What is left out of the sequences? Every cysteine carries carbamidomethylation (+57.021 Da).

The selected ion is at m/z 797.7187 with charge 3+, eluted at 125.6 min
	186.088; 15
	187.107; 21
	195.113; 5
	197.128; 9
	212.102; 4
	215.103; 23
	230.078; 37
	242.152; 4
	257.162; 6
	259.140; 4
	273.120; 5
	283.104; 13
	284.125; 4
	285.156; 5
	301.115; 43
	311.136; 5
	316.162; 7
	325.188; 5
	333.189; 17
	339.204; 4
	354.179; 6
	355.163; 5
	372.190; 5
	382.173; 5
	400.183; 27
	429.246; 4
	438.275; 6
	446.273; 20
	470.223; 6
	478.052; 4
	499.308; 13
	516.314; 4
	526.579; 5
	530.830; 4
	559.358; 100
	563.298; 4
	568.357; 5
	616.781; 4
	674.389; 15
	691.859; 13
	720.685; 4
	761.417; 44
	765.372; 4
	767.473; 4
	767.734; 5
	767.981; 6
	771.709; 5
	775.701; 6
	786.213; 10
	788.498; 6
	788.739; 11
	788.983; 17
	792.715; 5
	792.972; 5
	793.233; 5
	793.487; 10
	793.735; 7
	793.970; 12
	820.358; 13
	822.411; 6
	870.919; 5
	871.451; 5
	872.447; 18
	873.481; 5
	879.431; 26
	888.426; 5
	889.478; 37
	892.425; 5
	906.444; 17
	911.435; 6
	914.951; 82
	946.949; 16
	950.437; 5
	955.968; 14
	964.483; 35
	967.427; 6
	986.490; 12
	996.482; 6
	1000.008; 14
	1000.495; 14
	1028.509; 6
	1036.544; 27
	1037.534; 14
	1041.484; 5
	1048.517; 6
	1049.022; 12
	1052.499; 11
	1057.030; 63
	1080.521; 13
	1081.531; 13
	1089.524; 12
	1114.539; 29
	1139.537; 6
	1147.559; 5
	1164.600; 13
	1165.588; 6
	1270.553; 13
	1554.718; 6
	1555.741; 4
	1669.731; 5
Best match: no reliable match

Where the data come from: Cleavage enzyme: trypsin. Fragmentation was carried out by HCD, with Q Exactive as the instrument.